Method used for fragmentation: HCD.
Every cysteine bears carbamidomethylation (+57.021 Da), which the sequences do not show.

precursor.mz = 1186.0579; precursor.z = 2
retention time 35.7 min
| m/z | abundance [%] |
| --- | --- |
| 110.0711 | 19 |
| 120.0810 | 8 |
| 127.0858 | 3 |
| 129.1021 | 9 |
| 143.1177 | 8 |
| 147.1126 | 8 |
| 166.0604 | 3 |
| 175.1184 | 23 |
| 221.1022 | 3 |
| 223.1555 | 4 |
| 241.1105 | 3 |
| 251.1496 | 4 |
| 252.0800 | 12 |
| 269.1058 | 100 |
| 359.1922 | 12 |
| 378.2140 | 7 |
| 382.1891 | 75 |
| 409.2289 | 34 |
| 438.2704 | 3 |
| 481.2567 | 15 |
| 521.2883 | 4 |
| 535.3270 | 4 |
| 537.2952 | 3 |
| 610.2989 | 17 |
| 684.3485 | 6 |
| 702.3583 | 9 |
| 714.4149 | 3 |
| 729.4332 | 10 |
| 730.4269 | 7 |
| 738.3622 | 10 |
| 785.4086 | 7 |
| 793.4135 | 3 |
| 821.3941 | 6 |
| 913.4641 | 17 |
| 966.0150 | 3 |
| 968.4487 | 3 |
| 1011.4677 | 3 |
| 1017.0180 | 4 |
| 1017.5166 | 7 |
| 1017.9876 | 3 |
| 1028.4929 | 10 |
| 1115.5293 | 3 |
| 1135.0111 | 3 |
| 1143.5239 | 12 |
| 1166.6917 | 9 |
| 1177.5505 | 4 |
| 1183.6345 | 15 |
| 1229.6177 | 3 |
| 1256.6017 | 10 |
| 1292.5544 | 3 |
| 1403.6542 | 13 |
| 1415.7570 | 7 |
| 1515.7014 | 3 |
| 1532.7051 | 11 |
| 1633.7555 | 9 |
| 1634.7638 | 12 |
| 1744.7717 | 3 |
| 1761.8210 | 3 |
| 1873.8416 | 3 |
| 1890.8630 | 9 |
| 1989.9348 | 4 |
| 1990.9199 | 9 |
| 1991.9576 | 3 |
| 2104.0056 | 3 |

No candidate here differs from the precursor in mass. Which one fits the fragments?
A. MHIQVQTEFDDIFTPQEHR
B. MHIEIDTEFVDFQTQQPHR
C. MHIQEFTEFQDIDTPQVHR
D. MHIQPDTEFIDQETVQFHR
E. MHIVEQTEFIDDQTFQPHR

(E)

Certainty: very strong, 99%
Peak labels:
m/z 175.1184: y_1
m/z 409.2289: y_3
m/z 537.2952: y_4
m/z 684.3485: y_5
m/z 785.4086: y_6
m/z 913.4641: y_7
m/z 1028.4929: y_8
m/z 1143.5239: y_9
m/z 1256.6017: y_10
m/z 1403.6542: y_11
m/z 1532.7051: y_12
m/z 1633.7555: y_13
m/z 1761.8210: y_14
m/z 1890.8630: y_15
m/z 1989.9348: y_16
m/z 269.1058: b_2
m/z 382.1891: b_3
m/z 481.2567: b_4
m/z 610.2989: b_5
m/z 738.3622: b_6
m/z 968.4487: b_8
m/z 1115.5293: b_9
m/z 1011.4677: y_8-NH3
m/z 1515.7014: y_12-NH3
m/z 1744.7717: y_14-NH3
m/z 1873.8416: y_15-NH3
m/z 821.3941: b_7-H2O
m/z 241.1105: a_2
m/z 1177.5505: precursor-NH3^2+
m/z 223.1555: int(HI-CO)
m/z 251.1496: int(HI)
m/z 110.0711: imm H
m/z 120.0810: imm F
m/z 1634.7638: y_13 iso1